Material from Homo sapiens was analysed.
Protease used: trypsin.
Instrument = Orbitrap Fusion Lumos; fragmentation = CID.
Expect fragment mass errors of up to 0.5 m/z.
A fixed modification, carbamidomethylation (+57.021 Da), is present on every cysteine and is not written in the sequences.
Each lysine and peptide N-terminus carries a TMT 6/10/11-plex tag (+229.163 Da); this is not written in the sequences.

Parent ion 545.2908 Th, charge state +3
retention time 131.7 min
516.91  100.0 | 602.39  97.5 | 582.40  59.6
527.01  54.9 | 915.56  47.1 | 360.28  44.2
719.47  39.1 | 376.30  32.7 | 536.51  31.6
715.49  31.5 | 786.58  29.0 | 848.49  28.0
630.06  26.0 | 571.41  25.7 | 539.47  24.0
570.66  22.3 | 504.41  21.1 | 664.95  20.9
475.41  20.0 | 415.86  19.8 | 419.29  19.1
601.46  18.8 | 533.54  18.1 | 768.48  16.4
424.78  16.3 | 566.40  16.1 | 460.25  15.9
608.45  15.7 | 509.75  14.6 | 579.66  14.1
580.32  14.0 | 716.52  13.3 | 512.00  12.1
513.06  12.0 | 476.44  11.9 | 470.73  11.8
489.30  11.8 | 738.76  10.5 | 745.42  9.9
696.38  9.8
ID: GISDLAQ[Deamidated]HYLMR 99%
Monoisotopic mass: 1632.8497 Da
Mass error: +0.6 ppm
Species: Homo sapiens
Measured neutral mass: 1632.851 Da
Order taken from the database: G1-D4, M11-R12
Peak annotations:
360.28	y5++
419.29	y3
424.78	y6++
460.25	y7++
516.91	y8++
527.01	b8++
539.47	precursor-H2O+++
582.40	y4
602.39	b4
608.45	b9++
664.95	b10++
715.49	b5
716.52	b5 iso1
719.47	y5
768.48	b6-H2O
786.58	b6
848.49	y6
915.56	b7